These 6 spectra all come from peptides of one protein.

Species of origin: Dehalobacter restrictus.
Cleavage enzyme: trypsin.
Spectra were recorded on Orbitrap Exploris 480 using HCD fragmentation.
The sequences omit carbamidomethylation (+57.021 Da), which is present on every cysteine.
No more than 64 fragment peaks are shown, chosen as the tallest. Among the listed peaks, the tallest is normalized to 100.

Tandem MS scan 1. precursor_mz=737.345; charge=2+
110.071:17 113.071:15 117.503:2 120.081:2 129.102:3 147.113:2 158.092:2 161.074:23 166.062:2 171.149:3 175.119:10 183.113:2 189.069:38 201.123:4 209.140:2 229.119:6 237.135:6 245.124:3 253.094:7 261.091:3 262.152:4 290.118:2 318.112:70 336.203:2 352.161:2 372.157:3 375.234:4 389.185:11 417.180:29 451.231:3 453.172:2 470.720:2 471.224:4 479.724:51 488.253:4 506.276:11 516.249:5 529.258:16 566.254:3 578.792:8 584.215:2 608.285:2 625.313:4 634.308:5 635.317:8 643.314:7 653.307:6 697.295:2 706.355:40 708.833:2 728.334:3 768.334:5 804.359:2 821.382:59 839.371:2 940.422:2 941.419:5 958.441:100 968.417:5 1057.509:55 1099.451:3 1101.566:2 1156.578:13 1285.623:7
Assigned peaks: 958.44 y8, 318.11 b3, 821.38 y7, 1057.51 y9, 479.72 y8++, 706.36 y6, 189.07 b2, 417.18 b4, 161.07 a2, 110.07 immonium H, 529.26 y9++, 1156.58 y10, 389.19 a4, 506.28 y4, 175.12 y1, 635.32 y5, 578.79 y10++, 643.31 y11++, 253.09 internal HD, 1285.62 y11, 237.14 internal VH, 653.31 b6, 229.12 internal EV, 634.31 y11-H2O++, 941.42 y8-NH3, 968.42 b9, 768.33 b7, 516.25 b5, 201.12 internal LS, 262.15 y2, 488.25 a5, 625.31 a6, 375.23 y3, 245.12 y2-NH3, 1099.45 b10, 728.33 parent-H2O++, 451.23 internal VVHD, 261.09 internal ME, 804.36 y7-NH3, 470.72 y8-H2O++, 183.11 internal LS-H2O, 352.16 internal VHD, 708.83 y12++, 453.17 internal HDAE, 940.42 y8-H2O, 209.14 internal VH-CO, 158.09 y1-NH3, 839.37 b8, 336.20 internal VVH, 290.12 a3
Match: GMEVVHDAEMLSR
Probability correct: 0.99

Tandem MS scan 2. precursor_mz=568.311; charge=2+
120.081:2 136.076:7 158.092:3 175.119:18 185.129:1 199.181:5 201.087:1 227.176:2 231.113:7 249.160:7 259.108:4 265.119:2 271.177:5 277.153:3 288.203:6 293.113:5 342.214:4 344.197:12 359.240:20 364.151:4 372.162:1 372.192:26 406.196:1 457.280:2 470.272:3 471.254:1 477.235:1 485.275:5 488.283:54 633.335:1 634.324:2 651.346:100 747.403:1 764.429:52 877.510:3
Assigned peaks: 651.35 y5, 488.28 y4, 764.43 y6, 372.19 b3, 359.24 y3, 175.12 y1, 344.20 a3, 231.11 a2, 136.08 immonium Y, 249.16 internal LY-CO, 288.20 y2, 271.18 y2-NH3, 485.28 b4, 199.18 internal IL-CO, 293.11 internal YE, 364.15 internal YEA, 342.21 y3-NH3, 259.11 b2, 470.27 y4-H2O, 877.51 y7, 158.09 y1-NH3, 277.15 internal LY, 634.32 y5-NH3, 120.08 immonium F, 457.28 a4, 265.12 internal YE-CO, 227.18 internal IL, 633.34 y5-H2O, 747.40 y6-NH3, 471.25 y4-NH3, 185.13 internal AL, 201.09 internal EA, 406.20 internal LYE, 477.24 internal LYEA
Match: (-17.03)-QFILYEALR
Probability correct: 0.99

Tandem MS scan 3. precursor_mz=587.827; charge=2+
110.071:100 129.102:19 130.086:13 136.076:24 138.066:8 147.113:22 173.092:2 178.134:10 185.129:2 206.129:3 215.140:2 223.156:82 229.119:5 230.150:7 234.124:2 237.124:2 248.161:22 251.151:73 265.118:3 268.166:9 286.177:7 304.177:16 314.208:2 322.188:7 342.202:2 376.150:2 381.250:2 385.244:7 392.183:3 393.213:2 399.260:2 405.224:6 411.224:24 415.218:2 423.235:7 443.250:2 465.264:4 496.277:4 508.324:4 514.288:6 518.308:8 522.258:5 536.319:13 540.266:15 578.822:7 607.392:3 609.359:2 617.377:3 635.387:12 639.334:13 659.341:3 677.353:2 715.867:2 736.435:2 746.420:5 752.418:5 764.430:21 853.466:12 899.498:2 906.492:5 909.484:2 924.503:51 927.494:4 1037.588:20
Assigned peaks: 110.07 immonium H, 223.16 a2, 251.15 b2, 924.50 y8, 136.08 immonium Y, 411.22 y3, 147.11 y1, 248.16 y2, 764.43 b7, 1037.59 y9, 129.10 y1-H2O, 304.18 b3-H2O, 540.27 y4, 639.33 y5, 536.32 b5, 130.09 y1-NH3, 635.39 b6, 853.47 y7, 268.17 internal LAT-H2O, 518.31 b5-H2O, 423.24 b4, 286.18 internal LAT, 322.19 b3, 230.15 y2-H2O, 385.24 internal ATIV, 578.82 parent-H2O++, 405.22 b4-H2O, 906.49 y8-H2O, 752.42 y6, 522.26 y4-H2O, 746.42 b7-H2O, 229.12 internal VE, 508.32 a5, 927.49 b8, 265.12 internal YT, 617.38 b6-H2O, 392.18 internal VEY, 607.39 a6, 399.26 internal LATI, 314.21 internal TIV, 736.44 a7, 443.25 internal TIVE, 899.50 a8, 215.14 internal TI, 342.20 internal IVE, 909.48 b8-H2O, 393.21 y3-H2O, 185.13 internal LA, 173.09 internal AT, 237.12 internal YT-CO
Match: HLATIVEYTK
Probability correct: 0.99

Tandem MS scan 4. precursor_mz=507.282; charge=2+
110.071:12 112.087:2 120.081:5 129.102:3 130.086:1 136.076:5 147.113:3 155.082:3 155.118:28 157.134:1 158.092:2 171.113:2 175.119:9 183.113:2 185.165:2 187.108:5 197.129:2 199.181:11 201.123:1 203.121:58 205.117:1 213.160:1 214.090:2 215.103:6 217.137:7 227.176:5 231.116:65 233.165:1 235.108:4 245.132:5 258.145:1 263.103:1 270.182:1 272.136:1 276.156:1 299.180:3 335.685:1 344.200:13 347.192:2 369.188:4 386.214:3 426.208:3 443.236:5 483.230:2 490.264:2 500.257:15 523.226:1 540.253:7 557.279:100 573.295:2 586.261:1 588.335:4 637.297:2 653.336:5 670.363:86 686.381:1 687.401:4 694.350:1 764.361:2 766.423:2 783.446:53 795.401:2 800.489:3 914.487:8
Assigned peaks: 557.28 y6, 670.36 y7, 231.12 b2, 203.12 a2, 783.45 y8, 500.26 y5, 344.20 b3, 199.18 internal IL-CO, 175.12 y1, 914.49 y9, 217.14 internal MI-CO, 540.25 y6-NH3, 227.18 internal IL, 443.24 y4, 245.13 internal MI, 653.34 y7-NH3, 369.19 y3-NH3, 155.08 internal GP, 426.21 y4-NH3, 386.21 y3, 483.23 y5-NH3, 766.42 y8-NH3, 158.09 y1-NH3, 171.11 internal LG, 112.09 immonium R-NH3, 335.69 y7++, 272.14 y2-NH3
Match: VMILGGGPNR
Probability correct: 0.99

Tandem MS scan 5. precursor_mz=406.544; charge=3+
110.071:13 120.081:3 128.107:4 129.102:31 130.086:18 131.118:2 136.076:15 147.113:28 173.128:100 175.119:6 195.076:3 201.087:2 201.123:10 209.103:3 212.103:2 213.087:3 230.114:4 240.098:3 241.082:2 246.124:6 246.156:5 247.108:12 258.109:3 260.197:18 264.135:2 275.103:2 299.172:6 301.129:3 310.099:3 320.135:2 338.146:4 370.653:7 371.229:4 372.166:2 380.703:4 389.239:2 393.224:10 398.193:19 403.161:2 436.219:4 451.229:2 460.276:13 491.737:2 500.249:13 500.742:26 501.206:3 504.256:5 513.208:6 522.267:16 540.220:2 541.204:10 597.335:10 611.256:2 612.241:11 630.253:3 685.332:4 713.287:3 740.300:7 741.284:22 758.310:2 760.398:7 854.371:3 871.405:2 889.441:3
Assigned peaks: 173.13 a2, 129.10 y1-H2O, 147.11 y1, 500.74 y8-NH3++, 130.09 y1-NH3, 260.20 y2, 136.08 immonium Y, 460.28 y4, 110.07 immonium H, 500.25 y8-H2O++, 597.34 y5, 201.12 b2, 760.40 y6, 299.17 y5++, 338.15 internal HAE, 436.22 y7-H2O++, 230.11 internal QE-CO, 380.70 y6++, 371.23 y3-H2O, 501.21 internal EYHA, 258.11 internal QE, 889.44 y7, 301.13 internal YH, 209.10 internal HA, 240.10 internal QE-H2O, 320.14 internal HAE-H2O, 451.23 internal HAEI, 389.24 y3, 372.17 internal YHA, 201.09 internal AE
Match: SLQEYHAEIK
Probability correct: 0.99

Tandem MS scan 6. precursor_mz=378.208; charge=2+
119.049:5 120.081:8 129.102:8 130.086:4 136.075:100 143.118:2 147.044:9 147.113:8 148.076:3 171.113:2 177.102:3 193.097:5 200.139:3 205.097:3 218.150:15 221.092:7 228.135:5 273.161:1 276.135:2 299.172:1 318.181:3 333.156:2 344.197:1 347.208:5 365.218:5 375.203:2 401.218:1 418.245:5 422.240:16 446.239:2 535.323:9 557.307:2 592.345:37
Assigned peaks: 136.08 immonium Y, 592.35 y6, 422.24 y4, 218.15 y2, 535.32 y5, 129.10 y1-H2O, 147.11 y1, 120.08 immonium F, 221.09 b2, 193.10 a2, 365.22 y3, 347.21 y3-H2O, 228.14 internal GLG, 130.09 y1-NH3, 205.10 internal GF, 200.14 y2-H2O, 177.10 internal GF-CO, 318.18 internal LGF, 171.11 internal GL, 375.20 internal GLGF, 143.12 internal GL-CO, 276.14 internal GFA
Match: YGLGFAK
Probability correct: 0.99

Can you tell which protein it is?
Carbamoyl-phosphate synthase large subunit (carB, A0A857DFD0).

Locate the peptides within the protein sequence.
YGLGFAK (404-410), QFILYEALR (432-440), VMILGGGPNR (554-563), GMEVVHDAEMLSR (716-728), HLATIVEYTK (797-806), SLQEYHAEIK (1064-1073).

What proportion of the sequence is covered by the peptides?
5% of the protein: 59 of 1074 residues.